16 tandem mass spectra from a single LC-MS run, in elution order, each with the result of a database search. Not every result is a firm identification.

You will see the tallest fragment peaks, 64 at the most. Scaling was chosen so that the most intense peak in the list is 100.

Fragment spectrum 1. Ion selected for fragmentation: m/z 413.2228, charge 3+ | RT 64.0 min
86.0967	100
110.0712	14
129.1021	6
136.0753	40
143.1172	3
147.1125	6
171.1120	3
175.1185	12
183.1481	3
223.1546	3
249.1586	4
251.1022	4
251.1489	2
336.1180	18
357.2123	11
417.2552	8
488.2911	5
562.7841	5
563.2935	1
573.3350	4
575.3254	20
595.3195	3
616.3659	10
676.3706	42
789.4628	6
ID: IGDYITSAGGKR - 0.99
Labelled peaks:
86.0967 imm(L/I)
136.0753 imm(Y)
143.1172 a2
171.1120 b2
175.1185 y1
336.1180 GDY internal
417.2552 y4
488.2911 y5
562.7841 y11(2+)
575.3254 y6
676.3706 y7
789.4628 y8

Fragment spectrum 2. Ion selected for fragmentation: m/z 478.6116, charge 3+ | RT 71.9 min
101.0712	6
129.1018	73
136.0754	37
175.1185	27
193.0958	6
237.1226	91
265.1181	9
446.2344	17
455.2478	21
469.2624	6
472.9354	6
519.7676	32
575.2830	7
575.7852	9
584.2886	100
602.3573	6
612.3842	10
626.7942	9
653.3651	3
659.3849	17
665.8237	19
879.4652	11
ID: KANLKGYGGSGLLR - 0.90
Labelled peaks:
136.0754 imm(Y)
175.1185 y1
472.9354 precursor-NH3(3+)
602.3573 y6
612.3842 b6
653.3651 y13(2+)
659.3849 y7
879.4652 y9

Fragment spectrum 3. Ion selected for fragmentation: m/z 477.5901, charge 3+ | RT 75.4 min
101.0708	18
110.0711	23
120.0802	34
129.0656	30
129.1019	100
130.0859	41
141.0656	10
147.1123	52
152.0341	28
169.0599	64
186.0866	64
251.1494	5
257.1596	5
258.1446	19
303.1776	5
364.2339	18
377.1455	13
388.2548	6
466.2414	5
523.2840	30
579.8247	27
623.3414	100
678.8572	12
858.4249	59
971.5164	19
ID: GQSLLRSDADLQK - 0.90
Labelled peaks:
101.0708 imm(Q)
129.1019 y1-H2O
130.0859 y1-NH3
147.1123 y1
169.0599 b2-NH3
186.0866 b2
257.1596 y2-H2O
258.1446 y2-NH3
388.2548 y3
523.2840 y9(2+)
579.8247 y10(2+)
623.3414 y11(2+)
678.8572 y12-NH3(2+)

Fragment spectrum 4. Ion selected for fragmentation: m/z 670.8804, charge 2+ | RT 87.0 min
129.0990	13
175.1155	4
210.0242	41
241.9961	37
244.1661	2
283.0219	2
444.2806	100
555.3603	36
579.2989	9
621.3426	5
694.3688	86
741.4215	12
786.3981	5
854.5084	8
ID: VSGDKLADPVLAR - 0.90
Labelled peaks:
175.1155 y1
555.3603 y5
621.3426 y12(2+)
741.4215 y7
786.3981 b8
854.5084 y8

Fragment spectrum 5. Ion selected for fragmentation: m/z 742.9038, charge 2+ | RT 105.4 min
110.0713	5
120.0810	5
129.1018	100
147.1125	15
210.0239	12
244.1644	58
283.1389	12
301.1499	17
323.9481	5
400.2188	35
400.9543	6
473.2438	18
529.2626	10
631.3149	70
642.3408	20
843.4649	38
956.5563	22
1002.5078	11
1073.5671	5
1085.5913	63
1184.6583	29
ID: DGKVELVIGTPGGSR - 0.90
Labelled peaks:
283.1389 b3-H2O
301.1499 b3
400.2188 b4
473.2438 y5
529.2626 b5
631.3149 y7
642.3408 b6
843.4649 y9
956.5563 y10
1085.5913 y11
1184.6583 y12

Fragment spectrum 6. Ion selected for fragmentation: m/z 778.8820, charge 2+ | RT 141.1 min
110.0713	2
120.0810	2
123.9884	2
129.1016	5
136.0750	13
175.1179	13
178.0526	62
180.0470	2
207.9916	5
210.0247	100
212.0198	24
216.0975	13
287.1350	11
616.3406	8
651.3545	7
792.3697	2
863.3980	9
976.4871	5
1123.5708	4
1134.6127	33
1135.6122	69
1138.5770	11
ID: SQAFFIAGTDTDVGK - 0.90
Labelled peaks:
120.0810 imm(F)
129.1016 y1-H2O
216.0975 b2
287.1350 b3
792.3697 y8
863.3980 y9
976.4871 y10
1123.5708 y11

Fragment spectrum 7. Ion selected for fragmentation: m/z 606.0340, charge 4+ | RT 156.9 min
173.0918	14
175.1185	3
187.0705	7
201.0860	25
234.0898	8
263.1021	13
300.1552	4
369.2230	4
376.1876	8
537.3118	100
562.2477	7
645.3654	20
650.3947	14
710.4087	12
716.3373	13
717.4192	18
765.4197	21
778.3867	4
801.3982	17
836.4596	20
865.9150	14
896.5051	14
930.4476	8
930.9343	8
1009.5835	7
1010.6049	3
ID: VGEEFEEGLSHFDFSAAHTRR - 0.90
Labelled peaks:
175.1185 y1
562.2477 b5
716.3373 y12(2+)
801.3982 y14(2+)
865.9150 y15(2+)
930.4476 y16(2+)
Further peaks fit a co-eluting peptide: FDLADIPPAPR, charge 2, m/z 606.32; its peaks: b2 263.1021, b3 376.1876, y5 537.3118, y6 650.3947, y7 765.4197, y8 836.4596

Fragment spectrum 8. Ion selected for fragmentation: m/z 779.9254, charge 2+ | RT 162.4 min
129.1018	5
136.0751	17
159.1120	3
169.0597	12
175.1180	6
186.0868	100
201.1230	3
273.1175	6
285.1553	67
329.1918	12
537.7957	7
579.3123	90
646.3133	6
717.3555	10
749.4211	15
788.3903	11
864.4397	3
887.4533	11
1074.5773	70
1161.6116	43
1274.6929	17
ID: GQVLSPLDGIPYTAK - 0.99
Labelled peaks:
129.1018 y1-H2O
136.0751 imm(Y)
169.0597 b2-NH3
186.0868 b2
201.1230 y2-NH3
285.1553 b3
537.7957 y10(2+)
579.3123 y5
749.4211 y7
864.4397 y8
1074.5773 y10
1161.6116 y11
1274.6929 y12

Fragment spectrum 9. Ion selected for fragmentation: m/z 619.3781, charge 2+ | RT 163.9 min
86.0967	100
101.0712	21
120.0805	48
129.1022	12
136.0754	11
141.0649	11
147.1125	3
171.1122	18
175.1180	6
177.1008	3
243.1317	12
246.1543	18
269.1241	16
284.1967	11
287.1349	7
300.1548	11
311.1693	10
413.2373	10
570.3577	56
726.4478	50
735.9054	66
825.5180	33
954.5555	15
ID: LGLEVGVPNVIK - 0.70; alternatively IGLEVGVPNVIK - 0.25
Labelled peaks, assuming the first:
86.0967 imm(L/I)
129.1022 y1-H2O
147.1125 y1
171.1122 b2
243.1317 LE internal
284.1967 b3
300.1548 GLE internal
311.1693 VPN internal
413.2373 b4
570.3577 y5
726.4478 y7
825.5180 y8
954.5555 y9

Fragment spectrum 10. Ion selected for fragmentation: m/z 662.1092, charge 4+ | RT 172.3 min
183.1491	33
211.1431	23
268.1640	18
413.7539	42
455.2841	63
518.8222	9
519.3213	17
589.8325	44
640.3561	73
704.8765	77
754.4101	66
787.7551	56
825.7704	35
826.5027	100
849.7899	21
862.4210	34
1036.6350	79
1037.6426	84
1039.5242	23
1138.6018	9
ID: VANPLREMGAVVETGPDGRPPLTIR - 0.90
Labelled peaks:
183.1491 PL-CO internal
211.1431 PL internal
455.2841 y8(2+)
589.8325 y11(2+)
640.3561 y12(2+)
704.8765 y13(2+)
754.4101 y14(2+)
787.7551 y22(3+)
825.7704 y23(3+)
1039.5242 b10
1138.6018 b11

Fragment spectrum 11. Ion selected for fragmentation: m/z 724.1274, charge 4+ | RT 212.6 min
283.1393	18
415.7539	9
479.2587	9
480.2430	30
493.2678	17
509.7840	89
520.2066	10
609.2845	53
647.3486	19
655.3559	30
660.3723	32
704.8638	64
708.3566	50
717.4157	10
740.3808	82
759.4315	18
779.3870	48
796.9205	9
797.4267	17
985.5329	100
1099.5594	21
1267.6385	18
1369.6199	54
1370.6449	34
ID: AENAATADVLVVSSAINPANPEVATALER - 0.60
Labelled peaks:
283.1393 NPA internal
493.2678 y9(2+)
660.3723 y6
759.4315 y7
985.5329 y9
1099.5594 y10
Further peaks fit a co-eluting peptide: HRPVGLGIMGFQDALYLQHIPYGSDAAVEFADK, charge 5, m/z 723.97; its peaks: y4 480.2430, y5 609.2845, y6 708.3566, b7 717.4157, y7 779.3870, y13 1369.6199

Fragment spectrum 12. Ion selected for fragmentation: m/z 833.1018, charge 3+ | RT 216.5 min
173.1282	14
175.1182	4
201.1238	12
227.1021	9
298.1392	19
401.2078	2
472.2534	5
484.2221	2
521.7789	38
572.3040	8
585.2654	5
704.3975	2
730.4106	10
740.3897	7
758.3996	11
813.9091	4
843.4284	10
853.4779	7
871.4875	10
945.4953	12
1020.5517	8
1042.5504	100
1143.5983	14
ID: VTVTSAQAIPEAWTPGSAAEELLR - 0.90
Labelled peaks:
173.1282 a2
175.1182 y1
201.1238 b2
227.1021 PE internal
298.1392 PEA internal
521.7789 y10(2+)
572.3040 y11(2+)
585.2654 PEAWT internal
730.4106 y6
740.3897 b8-H2O
758.3996 b8
813.9091 y15(2+)
853.4779 b9-H2O
871.4875 b9
945.4953 y9
1042.5504 y10
1143.5983 y11

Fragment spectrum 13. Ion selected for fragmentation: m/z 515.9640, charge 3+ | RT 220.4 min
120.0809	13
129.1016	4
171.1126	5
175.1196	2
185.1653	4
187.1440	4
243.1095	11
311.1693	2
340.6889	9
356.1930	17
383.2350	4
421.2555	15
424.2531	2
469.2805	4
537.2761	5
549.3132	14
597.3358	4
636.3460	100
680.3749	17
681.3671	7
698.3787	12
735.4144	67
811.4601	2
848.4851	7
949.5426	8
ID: LGGQLQTLVSQFRV - 0.99
Labelled peaks:
120.0809 imm(F)
171.1126 b2
243.1095 GGQ internal
356.1930 b4
421.2555 y3
469.2805 b5
549.3132 y4
597.3358 b6
636.3460 y5
680.3749 b7-H2O
698.3787 b7
735.4144 y6
811.4601 b8
949.5426 y8

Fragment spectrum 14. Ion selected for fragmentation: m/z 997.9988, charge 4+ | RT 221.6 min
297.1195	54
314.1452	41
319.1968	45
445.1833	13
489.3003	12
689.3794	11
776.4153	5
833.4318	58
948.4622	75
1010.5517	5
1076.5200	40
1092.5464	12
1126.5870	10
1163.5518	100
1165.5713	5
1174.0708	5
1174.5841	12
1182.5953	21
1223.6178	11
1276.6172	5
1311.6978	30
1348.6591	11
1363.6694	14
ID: QGQMPAQAEIQGNDKVHLLAAYVYSLSQDGSAEAVTAK - 0.90
Labelled peaks:
297.1195 b3-NH3
314.1452 b3
319.1968 y3
445.1833 b4
489.3003 y5
689.3794 y7
776.4153 y8
833.4318 y9
948.4622 y10
1076.5200 y11
1092.5464 b21-NH3(2+)
1163.5518 y12
1174.0708 b22-NH3(2+)
1182.5953 b22(2+)
1223.6178 b23-NH3(2+)
1276.6172 y13
1348.6591 b25-NH3(2+)
1363.6694 y14

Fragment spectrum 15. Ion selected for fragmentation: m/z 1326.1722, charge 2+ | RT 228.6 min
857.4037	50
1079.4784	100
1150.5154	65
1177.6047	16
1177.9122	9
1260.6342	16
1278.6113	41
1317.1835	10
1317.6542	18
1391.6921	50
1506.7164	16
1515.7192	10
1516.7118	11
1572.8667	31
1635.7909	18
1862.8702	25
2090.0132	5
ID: ISITFGGINLEDIKAPEC(+57.02)FEIER - 0.90
Labelled peaks:
1079.4784 y8
1150.5154 y9
1260.6342 b12
1278.6113 y10
1317.6542 precursor-NH3(2+)
1391.6921 y11
1506.7164 y12
1572.8667 b15
1862.8702 y15
2090.0132 y18

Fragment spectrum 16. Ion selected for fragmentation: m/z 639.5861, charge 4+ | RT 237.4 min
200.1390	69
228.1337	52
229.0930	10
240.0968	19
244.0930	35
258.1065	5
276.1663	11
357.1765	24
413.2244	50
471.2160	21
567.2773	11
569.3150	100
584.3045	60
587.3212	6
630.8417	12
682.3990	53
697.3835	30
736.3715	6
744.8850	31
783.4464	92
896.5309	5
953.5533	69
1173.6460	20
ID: NLDQLIEQINNSGYGLTLGVHTR - 0.90; alternatively NLDQLIQQINDSGYGLTLGVHTR - 0.10
Labelled peaks, assuming the first:
200.1390 a2
228.1337 b2
229.0930 NN internal
240.0968 EQ-H2O internal
244.0930 DQ internal
258.1065 EQ internal
276.1663 y2
357.1765 LDQ internal
413.2244 y3
471.2160 b4
567.2773 b5-NH3
569.3150 y5
584.3045 b5
587.3212 y11(2+)
630.8417 y12(2+)
682.3990 y6
697.3835 b6
736.3715 y14-NH3(2+)
744.8850 y14(2+)
783.4464 y7
896.5309 y8
953.5533 y9
1173.6460 y11

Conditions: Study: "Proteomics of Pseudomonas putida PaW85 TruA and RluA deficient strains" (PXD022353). The sample was obtained from Pseudomonas putida KT2440. Recorded for this sample: strain: PaW85 (KT2440 isogenic); material: whole cells; genotype: rluA deletion; medium: M9 glucose + casamino acids; time: mid-log phase. The sample was digested using trypsin. The instrument was LTQ Orbitrap XL.